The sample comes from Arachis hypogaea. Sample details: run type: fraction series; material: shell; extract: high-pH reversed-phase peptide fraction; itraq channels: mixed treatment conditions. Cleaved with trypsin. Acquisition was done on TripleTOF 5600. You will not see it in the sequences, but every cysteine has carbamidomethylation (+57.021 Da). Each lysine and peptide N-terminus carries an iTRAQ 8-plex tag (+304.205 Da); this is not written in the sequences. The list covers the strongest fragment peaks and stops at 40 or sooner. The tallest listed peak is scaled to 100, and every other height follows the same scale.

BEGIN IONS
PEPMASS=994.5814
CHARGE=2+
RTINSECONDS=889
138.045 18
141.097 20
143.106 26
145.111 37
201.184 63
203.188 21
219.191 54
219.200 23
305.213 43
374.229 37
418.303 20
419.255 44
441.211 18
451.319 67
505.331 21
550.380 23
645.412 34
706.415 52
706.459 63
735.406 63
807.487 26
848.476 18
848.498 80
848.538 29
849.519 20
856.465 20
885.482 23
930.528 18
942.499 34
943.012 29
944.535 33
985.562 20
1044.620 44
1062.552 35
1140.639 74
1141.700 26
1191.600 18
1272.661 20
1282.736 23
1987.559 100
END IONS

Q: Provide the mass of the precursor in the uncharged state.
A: The value is 1987.148 Da, the product of (m/z − 1.00728) and 2.

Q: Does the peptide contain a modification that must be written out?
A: Nope.

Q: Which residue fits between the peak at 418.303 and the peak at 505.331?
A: The difference is 87.028, which corresponds to serine (S), residue mass 87.032.

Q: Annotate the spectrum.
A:
y1 +K	451.319
y5	807.487
y6 +H	944.535
b1 +L	418.303
b2 +S	505.331
b4 +TE	735.406
b5 +I	848.498
b7 +PV	1044.620
b9 +HT	1282.736
parent-H2O^2	985.562
tag ion	305.213

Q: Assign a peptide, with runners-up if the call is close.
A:
1. LSTEIPVHTPASK (99%)

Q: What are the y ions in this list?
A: y1, y5 and y6.

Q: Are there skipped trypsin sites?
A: No, none.